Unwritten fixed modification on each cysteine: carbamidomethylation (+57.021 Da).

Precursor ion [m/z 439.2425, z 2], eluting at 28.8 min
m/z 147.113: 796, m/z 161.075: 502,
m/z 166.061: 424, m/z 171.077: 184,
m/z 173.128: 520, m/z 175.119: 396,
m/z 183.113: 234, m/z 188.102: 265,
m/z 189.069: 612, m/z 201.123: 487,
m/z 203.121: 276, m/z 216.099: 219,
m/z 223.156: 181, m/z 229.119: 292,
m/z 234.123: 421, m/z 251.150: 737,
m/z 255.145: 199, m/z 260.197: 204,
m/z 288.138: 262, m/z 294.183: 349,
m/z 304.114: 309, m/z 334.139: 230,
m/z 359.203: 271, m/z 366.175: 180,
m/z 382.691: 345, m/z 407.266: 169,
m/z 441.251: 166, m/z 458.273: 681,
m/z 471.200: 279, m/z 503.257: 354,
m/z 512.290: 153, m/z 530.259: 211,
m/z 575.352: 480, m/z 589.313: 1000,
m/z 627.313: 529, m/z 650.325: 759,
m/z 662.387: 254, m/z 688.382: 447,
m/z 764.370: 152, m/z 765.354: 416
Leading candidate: NTSPAFLK [98%]
Modified residues: none
Monoisotopic mass: 876.4705 Da
Error: -0.1 ppm
Intensity explained: 16%
Cleavages seen: 5 of 7
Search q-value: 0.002
Protein match: E3 SUMO-protein ligase RanBP2 (RANBP2, P48820)
Position in protein: 461-468
Species: Bos taurus
Neutral mass: 876.470 Da
Peak assignments: 147.11 y1 | 260.20 y2 | 407.27 y3 | 575.35 y5 | 662.39 y6 | 216.10 b2 | 188.10 a2
Another precursor seems to contribute: GMVMVSPR, charge 2, m/z 438.73; its peaks: 175.12 y1 | 189.07 b2 | 288.14 b3 | 359.20 y3 | 458.27 y4 | 589.31 y5 | 688.38 y6

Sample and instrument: The sample comes from Bos taurus. The digestion used trypsin. The measurements used Q Exactive HF as the mass spectrometer and HCD for fragmentation.